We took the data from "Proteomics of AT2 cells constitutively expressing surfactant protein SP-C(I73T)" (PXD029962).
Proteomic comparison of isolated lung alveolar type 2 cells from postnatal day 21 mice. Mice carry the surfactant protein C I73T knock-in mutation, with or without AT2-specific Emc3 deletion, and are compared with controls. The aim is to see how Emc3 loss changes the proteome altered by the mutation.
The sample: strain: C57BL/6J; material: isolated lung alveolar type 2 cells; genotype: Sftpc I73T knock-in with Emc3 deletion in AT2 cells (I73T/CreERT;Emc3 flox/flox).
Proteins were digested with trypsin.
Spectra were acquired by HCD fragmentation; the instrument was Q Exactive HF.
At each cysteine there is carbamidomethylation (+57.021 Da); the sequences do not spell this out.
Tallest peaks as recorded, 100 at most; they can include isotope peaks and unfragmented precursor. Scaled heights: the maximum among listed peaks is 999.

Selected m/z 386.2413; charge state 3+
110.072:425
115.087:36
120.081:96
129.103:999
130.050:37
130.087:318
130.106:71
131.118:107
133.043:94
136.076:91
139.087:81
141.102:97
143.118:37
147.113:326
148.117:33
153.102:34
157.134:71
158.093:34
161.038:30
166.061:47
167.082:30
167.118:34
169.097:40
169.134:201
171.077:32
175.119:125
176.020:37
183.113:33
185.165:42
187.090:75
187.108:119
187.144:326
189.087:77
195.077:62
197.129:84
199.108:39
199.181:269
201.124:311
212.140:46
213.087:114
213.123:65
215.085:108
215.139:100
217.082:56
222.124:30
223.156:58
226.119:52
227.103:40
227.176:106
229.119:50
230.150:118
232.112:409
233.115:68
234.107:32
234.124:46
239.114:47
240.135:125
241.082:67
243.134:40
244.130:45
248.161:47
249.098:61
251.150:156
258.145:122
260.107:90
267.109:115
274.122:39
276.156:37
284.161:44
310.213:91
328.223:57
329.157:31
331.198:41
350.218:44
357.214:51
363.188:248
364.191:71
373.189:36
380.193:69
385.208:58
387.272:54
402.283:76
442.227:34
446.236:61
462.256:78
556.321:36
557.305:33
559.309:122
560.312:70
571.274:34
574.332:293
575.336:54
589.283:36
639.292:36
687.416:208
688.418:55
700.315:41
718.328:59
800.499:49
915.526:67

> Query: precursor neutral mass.
Neutral mass: 1155.702 Da; formula: (m/z − 1.00728) × 3.

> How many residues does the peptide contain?
It has 10 residues.

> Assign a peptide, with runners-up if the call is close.
IKDILGDRVK
Estimated confidence: almost certain

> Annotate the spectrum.
129.103	y1-H2O
130.087	y1-NH3
130.106	y1-H2O isotope
147.113	y1
148.117	y1 isotope
357.214	b3
402.283	y3
556.321	y5-H2O
557.305	y5-NH3
574.332	y5
575.336	y5 isotope
687.416	y6
688.418	y6 isotope
800.499	y7
915.526	y8
Probably mixed in: LCVLHEKTPVSEK [z=4] - b2 274.122, y2 276.156, y3 363.188, b3 373.189, y4 462.256, y5 559.309